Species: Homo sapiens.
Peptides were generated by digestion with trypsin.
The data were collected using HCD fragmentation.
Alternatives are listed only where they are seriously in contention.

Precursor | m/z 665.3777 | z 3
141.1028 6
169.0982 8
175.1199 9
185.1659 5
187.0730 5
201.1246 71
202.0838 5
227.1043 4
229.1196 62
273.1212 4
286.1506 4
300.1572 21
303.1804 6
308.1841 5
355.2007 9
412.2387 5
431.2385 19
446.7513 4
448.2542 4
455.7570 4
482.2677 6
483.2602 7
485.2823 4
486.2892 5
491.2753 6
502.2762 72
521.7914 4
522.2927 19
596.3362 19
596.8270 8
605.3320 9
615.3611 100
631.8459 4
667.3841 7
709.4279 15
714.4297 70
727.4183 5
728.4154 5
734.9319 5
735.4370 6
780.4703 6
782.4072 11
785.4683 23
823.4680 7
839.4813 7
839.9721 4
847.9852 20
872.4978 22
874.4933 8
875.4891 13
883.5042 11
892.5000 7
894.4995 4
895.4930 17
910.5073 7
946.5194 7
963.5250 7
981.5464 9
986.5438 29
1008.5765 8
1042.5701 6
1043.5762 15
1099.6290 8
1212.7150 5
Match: DIAPEKQLLNSAVIAQQR (99%)
Modifications: none; Formula: C86H148N26O28; Precursor mass error: +7.8 ppm; Intensity explained: 77%; From protein: Rho GTPase-activating protein 7 (DLC1, Q96QB1); Taxon: Homo sapiens; Observed mass: 1993.111 Da; Order taken from the database: D1-I2, P4-E5, K6-Q7
Peaks accounted for: y5 at 615.3611, y4 at 502.2762, a2 at 201.1246, y6 at 714.4297, b2 at 229.1196, y9 at 986.5438, y7 at 785.4683, y8 at 872.4978, b3 at 300.1572, y15²⁺ at 847.9852, y3 at 431.2385, b8 at 895.4930, int(PEKQLL) at 709.4279, b7 at 782.4072, y16²⁺ at 883.5042, y1 at 175.1199, b11²⁺ at 605.3320, int(PEK) at 355.2007, y16-H2O²⁺ at 874.4933, int(AP) at 169.0982, y10 at 1099.6290, b9 at 1008.5765, int(PEKQ) at 483.2602, b17²⁺ at 910.5073, y2 at 303.1804, y13²⁺ isotope at 735.4370, int(AP-CO) at 141.1028, int(NS) at 202.0838, y13²⁺ at 734.9319, y5²⁺ at 308.1841, y11 at 1212.7150, int(PE) at 227.1043, int(NSA) at 273.1212, b8²⁺ at 448.2542, y2-NH3 at 286.1506, b12-H2O²⁺ at 631.8459